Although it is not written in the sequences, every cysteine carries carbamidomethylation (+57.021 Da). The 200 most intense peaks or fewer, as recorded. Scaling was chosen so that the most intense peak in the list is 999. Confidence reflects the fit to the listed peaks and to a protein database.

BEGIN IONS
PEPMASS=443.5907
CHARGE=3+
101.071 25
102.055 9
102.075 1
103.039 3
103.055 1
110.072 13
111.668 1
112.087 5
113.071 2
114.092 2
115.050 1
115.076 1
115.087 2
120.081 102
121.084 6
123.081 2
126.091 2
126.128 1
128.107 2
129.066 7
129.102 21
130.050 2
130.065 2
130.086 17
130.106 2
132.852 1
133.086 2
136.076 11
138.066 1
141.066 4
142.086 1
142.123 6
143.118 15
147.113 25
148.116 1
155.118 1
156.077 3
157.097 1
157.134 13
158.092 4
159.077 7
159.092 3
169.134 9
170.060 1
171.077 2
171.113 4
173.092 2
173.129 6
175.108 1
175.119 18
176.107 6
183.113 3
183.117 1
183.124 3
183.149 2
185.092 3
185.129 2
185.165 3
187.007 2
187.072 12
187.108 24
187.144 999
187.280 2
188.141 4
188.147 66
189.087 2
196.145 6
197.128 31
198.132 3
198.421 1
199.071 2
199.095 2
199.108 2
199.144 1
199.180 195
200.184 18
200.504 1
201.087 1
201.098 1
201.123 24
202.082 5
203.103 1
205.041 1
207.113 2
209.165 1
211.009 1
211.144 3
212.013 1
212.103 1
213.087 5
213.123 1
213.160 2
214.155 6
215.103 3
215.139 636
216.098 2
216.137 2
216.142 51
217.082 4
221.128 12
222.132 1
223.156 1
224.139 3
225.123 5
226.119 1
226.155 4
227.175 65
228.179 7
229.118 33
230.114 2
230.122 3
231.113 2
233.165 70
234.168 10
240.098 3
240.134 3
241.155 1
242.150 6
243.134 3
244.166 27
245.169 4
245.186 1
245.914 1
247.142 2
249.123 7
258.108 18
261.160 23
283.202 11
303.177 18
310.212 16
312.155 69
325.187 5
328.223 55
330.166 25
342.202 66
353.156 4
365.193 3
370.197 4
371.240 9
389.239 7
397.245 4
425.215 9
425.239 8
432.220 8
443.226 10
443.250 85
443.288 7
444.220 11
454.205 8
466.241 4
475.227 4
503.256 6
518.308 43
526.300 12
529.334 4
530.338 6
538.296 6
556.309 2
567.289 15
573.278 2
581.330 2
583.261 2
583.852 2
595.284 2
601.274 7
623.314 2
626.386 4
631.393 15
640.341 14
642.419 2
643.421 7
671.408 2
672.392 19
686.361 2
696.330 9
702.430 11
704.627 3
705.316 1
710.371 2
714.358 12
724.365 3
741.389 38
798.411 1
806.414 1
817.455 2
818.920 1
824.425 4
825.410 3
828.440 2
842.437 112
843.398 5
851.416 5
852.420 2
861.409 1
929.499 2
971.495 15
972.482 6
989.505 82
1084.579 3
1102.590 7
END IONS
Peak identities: 102.055 [imm(E)] | 110.072 [imm(H)] | 120.081 [imm(F)] | 121.084 [imm(F) isotope] | 129.102 [y1-H2O] | 130.086 [y1-NH3] | 147.113 [y1] | 148.116 [y1 isotope] | 199.180 [a2] | 200.184 [a2 isotope] | 209.165 [b2-H2O] | 227.175 [b2] | 228.179 [b2 isotope] | 353.156 [int TNH] | 365.193 [int NHI] | 389.239 [y3] | 454.205 [int TTNH] | 466.241 [int TNHI] | 518.308 [b9-H2O^2] | 526.300 [y4] | 623.314 [y5-NH3] | 640.341 [y5] | 671.408 [b6-H2O] | 724.365 [y6-NH3] | 741.389 [y6] | 824.425 [y7-H2O] | 825.410 [y7-NH3] | 842.437 [y7] | 971.495 [y8-H2O] | 972.482 [y8-NH3] | 989.505 [y8] | 1084.579 [y9-H2O] | 1102.590 [y9]
Matches:
* IIIFTTNHIEK, 0.99
Elemental formula: C62H101N15O17 | Precursor mass error: +0.2 ppm | Bonds covered: 8 of 10 | Neutral mass: 1327.750 Da

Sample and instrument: Organism(s): Nicotiana benthamiana. Sample details: material: leaf; extract: streptavidin-enriched biotinylated proteins; treatment: biotin labelling; method: Q Exactive HF, top7; pooled peak list. Enzyme used for proteolysis: trypsin. Fragment peaks have been charge-reduced to 1+ wherever their charge could be determined.